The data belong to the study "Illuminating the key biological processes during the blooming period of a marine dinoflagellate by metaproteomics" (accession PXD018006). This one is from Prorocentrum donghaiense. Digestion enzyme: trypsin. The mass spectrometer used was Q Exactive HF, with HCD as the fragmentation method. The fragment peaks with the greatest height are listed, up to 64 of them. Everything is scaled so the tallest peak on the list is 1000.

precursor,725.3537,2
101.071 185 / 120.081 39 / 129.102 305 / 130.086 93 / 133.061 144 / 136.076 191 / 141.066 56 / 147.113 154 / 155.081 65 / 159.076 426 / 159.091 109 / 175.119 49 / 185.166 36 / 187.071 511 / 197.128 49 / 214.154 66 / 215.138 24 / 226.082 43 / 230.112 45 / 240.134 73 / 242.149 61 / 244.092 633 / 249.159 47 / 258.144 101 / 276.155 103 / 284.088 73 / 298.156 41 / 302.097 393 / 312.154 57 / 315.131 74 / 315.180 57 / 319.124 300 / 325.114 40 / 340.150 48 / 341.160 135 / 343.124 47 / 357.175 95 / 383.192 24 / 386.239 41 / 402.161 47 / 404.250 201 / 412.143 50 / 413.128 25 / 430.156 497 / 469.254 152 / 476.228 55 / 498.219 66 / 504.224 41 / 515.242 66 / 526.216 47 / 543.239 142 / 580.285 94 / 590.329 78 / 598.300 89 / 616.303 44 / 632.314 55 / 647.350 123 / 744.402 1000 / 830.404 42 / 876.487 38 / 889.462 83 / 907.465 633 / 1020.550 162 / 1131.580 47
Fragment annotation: 101.071: Q immonium, 129.102: y1-H2O, 130.086: y1-NH3, 136.076: Y immonium, 147.113: y1, 155.081: int. PG, 159.076: a2, 159.091: W immonium, 187.071: b2, 214.154: int. QI-CO, 242.149: int. QI, 244.092: int. DQ, 258.144: y2-H2O, 276.155: y2, 284.088: b3-H2O, 302.097: b3, 315.131: int. ADQ, 315.180: int. WK, 341.160: int. PGW, 357.175: int. DQI, 386.239: y3-H2O, 402.161: a4, 404.250: y3, 412.143: b4-H2O, 413.128: b4-NH3, 430.156: b4, 469.254: int. PGWK, 504.224: int. YPGW, 515.242: a5, 526.216: b5-NH3, 543.239: b5, 590.329: y4, 598.300: int. PGWKE, 647.350: y5, 744.402: y6, 889.462: y7-H2O, 907.465: y7, 1020.550: y8, 1131.580: y9-NH3
Top hit: DADQIYPGWKEK (prob. 99%)
Modifications: none | Molecular formula: C66H96N16O21 | Calculated mass: 1448.6936 Da | Backbone bonds with an ion: 10 of 11 | Neutral mass: 1448.693 Da